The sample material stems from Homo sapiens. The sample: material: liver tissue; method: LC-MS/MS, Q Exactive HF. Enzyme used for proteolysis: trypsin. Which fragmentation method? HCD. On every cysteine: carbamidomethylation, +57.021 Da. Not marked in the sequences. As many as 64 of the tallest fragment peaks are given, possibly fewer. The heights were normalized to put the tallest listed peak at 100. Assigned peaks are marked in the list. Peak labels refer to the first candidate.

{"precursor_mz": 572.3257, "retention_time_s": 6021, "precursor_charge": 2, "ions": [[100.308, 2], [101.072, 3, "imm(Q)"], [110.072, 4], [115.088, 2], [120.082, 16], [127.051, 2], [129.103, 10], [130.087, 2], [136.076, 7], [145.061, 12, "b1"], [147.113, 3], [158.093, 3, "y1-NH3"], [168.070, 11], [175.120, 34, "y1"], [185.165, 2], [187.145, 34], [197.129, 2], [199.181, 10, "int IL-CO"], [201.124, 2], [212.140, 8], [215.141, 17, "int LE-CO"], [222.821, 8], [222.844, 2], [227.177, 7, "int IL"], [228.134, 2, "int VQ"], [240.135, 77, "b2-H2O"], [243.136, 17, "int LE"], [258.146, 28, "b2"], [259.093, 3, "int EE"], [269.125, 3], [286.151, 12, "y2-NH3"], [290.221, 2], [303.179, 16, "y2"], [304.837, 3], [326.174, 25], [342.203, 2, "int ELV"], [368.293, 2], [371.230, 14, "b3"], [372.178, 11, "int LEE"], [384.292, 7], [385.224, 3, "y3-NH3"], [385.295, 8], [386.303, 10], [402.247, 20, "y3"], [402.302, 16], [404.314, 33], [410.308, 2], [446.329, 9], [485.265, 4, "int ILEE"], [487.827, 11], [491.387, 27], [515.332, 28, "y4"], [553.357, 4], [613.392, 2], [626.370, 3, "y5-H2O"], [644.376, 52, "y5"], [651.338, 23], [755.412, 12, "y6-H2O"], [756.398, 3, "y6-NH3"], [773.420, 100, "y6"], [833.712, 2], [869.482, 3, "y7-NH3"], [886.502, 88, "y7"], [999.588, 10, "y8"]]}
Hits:
* [+43.0058]-TILEELVQR (fairly high)
Molecular formula: C49H86N14O17
Calculated mass: 1142.6295 Da
Precursor error: +6.4 ppm
Matched intensity: 66%
Cleavages seen: 8 of 8